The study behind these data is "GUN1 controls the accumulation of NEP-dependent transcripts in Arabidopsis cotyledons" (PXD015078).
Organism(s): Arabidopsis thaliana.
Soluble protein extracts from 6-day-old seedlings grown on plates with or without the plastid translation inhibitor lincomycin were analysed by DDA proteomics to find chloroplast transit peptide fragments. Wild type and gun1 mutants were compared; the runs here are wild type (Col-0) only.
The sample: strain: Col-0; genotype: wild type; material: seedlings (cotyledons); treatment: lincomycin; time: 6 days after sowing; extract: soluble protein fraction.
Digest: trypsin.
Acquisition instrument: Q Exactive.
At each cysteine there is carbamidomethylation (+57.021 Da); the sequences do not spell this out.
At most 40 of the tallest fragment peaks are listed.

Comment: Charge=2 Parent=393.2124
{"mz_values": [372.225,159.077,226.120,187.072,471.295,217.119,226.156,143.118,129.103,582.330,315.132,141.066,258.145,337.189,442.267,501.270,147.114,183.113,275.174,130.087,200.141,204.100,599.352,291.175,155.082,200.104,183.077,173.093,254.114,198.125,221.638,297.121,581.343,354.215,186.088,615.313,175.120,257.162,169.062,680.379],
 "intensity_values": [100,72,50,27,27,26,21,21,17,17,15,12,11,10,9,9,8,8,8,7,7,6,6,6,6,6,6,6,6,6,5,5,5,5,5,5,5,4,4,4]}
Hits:
1) DAQVPQK (near certain)
Formula: C33H56N10O12 | Theoretical neutral mass: 784.4079 Da | Precursor mass error: +3.0 ppm | Intensity explained: 68% | Bond coverage: 5 of 6 | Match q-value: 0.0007
Ion assignments:
ion	m/z
y(1)-H2O	129.10
y(1)-NH3	130.09
y(1)	147.11
a(2)	159.08
b(2)-H2O	169.06
b(2)	187.07
int(PQ-CO)	198.13
int(AQ)	200.10
int(PQ)	226.12
y(2)-H2O	257.16
y(2)-NH3	258.15
y(2)	275.17
b(3)-H2O	297.12
b(3)	315.13
y(3)-H2O	354.22
y(3)	372.23
y(4)	471.30
y(5)-NH3	582.33
y(5)	599.35